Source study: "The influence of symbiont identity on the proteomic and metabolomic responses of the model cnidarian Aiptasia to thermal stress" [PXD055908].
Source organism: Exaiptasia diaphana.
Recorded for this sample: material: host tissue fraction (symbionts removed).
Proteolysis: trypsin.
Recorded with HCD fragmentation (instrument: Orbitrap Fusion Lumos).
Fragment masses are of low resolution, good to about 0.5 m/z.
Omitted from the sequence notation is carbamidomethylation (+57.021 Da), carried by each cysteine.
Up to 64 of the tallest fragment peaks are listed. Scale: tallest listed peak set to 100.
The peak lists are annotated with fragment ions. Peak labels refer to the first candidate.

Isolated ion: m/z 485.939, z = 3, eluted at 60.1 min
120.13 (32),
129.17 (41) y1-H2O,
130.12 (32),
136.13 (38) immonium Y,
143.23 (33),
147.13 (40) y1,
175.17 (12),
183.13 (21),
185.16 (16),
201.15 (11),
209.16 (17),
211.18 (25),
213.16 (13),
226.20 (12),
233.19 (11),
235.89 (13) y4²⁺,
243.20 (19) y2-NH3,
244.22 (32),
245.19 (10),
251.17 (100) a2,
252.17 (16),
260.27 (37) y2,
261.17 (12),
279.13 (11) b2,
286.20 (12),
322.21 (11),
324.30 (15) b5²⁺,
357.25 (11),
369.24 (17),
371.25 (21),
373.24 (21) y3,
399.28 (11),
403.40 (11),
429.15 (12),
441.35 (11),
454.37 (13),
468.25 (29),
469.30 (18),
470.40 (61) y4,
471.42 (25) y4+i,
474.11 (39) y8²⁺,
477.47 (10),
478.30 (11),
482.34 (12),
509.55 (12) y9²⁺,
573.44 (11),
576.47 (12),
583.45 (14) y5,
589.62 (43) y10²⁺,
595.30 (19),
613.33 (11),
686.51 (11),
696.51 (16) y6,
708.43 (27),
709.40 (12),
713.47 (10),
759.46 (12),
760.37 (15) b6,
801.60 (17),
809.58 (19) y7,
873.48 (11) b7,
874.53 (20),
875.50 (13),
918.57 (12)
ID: DYCAHLLIPLIK
Posterior probability: 0.99
PTMs: only the fixed ones
Chemical formula: C68H110N16O17S
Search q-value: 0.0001
Protein match: NADH dehydrogenase [ubiquinone] 1 beta subcomplex subunit 7 (A0A913X1N0)
Taxon: Exaiptasia diaphana
Measured neutral mass: 1454.795 Da
Residues the ladder does not order: D1-Y2